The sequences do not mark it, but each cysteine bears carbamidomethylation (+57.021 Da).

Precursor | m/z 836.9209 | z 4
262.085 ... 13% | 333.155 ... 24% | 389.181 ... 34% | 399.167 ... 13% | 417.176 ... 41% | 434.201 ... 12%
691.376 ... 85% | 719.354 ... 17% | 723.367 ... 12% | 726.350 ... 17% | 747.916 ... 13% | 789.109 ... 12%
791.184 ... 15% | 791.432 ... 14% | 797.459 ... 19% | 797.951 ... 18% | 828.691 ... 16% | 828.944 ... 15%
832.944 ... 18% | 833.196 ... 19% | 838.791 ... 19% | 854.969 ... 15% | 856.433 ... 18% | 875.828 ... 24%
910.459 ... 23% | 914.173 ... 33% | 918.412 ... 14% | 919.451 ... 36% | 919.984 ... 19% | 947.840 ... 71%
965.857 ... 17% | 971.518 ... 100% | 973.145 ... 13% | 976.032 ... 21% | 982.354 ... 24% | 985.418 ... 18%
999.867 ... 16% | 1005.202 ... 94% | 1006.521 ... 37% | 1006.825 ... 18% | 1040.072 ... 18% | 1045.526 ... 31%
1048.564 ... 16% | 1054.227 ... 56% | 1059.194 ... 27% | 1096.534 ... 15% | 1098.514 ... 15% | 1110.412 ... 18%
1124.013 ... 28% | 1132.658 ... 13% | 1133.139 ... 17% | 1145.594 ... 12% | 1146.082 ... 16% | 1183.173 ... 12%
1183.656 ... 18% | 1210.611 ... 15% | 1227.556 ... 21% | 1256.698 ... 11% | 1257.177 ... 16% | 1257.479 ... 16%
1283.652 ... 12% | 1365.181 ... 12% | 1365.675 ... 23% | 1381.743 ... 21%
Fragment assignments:
ion	m/z
y6+	726.350
y13++	719.354
y18++	1045.526
y20++ +SL	1145.594
y22++ +FE	1283.652
y23++ +Y	1365.181
y23+++	910.459
b25+++	919.451
y23++ isotope	1365.675
Assignment: AVSATSVYFESLPYRVHPDTGLIDHDDLAR
Confidence: 60%
Next best: anything else (40%)

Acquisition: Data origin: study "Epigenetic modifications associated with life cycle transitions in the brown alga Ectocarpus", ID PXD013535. The sample under study is from Ectocarpus siliculosus. Sample details: strain: Ec32; material: histones from isolated nuclei; extract: acid-extracted histones, SDS-PAGE gel band, protease digest. The digest was prepared with trypsin. Note that the data were acquired on Q Exactive HF-X with HCD fragmentation.